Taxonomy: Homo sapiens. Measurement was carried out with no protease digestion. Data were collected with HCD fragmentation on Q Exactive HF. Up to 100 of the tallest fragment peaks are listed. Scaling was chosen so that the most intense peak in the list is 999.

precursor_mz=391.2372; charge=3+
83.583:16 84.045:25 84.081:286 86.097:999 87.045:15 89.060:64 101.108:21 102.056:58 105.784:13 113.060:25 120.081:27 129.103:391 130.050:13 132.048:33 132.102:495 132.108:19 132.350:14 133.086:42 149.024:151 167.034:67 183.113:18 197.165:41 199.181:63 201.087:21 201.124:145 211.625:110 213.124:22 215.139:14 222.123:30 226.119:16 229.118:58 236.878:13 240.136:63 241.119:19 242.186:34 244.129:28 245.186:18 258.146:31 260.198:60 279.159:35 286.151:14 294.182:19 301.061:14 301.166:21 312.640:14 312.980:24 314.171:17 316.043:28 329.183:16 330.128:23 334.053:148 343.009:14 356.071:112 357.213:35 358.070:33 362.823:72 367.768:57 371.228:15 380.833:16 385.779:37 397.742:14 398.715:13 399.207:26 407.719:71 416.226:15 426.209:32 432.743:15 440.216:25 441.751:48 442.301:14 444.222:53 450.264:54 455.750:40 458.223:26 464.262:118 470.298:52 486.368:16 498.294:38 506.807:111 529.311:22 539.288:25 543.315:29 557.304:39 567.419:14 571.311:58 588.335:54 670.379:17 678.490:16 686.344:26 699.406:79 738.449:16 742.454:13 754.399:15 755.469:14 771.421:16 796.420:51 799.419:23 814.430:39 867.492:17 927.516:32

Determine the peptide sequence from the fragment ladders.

For the precursor at m/z 391.2372 in charge state 3+, the neutral mass is 1170.690 Da.

Beginning at a proton (1.007), read the b ions from the N-terminus:
b2 258.146: +257.139 = maybe E + K, or R + T; order not shown
b3 329.183: +71.037 = A
b4 458.223: +129.040 = E
b5 571.311: +113.088 = L/I
b6 699.406: +128.095 = K
b7 814.430: +115.024 = D
b8 927.516: +113.086 = L/I
Remainder from the last b ion to MH+ minus water: 226.17 = a gap consistent with L/I + L/I

That gives [257.139 Da]AELKDL[226.17 Da]; these steps do not settle the rest. Any L could be I.

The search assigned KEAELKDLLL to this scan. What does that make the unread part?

257.139 Da is KE, whose residues add up to 257.138.
226.17 Da is LL, whose residues add up to 226.168.
The whole peptide comes to 1170.686 Da, against 1170.690 measured.

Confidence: 99%
Peak identities: 86.10 -> immonium L/I, 132.10 -> y1, 84.08 -> immonium K-NH3, 464.26 -> b8^2+, 699.41 -> b6, 407.72 -> b7^2+, 240.14 -> b2-H2O, 571.31 -> b5, 102.06 -> immonium E, 470.30 -> internal LKDL, 796.42 -> b7-H2O, 455.75 -> b8-NH3^2+, 814.43 -> b7, 357.21 -> internal LKD, 927.52 -> b8, 258.15 -> b2, 543.32 -> a5, 399.21 -> b7-NH3^2+, 458.22 -> b4, 84.05 -> immonium E-H2O, 440.22 -> b4-H2O, 330.13 -> internal EAE, 101.11 -> a1, 241.12 -> b2-NH3, 245.19 -> y2, 314.17 -> internal AEL, 329.18 -> b3, 371.23 -> internal ELK, 398.72 -> b7-H2O^2+